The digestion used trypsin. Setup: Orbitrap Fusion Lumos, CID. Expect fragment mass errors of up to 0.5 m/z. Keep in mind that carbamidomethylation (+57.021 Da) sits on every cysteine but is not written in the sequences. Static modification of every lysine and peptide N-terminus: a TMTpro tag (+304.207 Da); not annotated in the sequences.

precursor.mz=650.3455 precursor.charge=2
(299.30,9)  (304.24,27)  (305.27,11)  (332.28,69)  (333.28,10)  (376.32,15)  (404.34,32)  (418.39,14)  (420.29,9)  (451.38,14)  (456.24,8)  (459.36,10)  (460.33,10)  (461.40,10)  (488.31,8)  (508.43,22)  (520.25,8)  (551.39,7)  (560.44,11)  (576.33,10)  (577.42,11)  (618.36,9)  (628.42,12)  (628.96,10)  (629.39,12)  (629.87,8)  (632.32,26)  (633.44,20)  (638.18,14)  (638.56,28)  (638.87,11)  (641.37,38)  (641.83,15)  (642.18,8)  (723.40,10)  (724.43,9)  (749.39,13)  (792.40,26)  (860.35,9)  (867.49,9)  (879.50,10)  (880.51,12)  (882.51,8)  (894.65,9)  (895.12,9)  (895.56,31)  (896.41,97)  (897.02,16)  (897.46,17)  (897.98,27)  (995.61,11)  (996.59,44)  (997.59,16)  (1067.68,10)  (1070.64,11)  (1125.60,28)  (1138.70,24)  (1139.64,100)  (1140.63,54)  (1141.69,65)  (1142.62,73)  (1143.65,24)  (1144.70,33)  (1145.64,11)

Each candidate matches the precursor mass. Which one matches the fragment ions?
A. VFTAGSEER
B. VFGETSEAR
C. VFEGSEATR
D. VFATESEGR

Answer: A

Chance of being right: 99%
Interpreted peaks:
304.24  y2+
520.25  y4+
577.42  y5+
749.39  y7+
896.41  y8+
404.34  b1+
551.39  b2+
723.40  b4+
867.49  b6+
996.59  b7+
1125.60  b8+
376.32  a1+
641.37  p-H2O++
997.59  b7+ isotope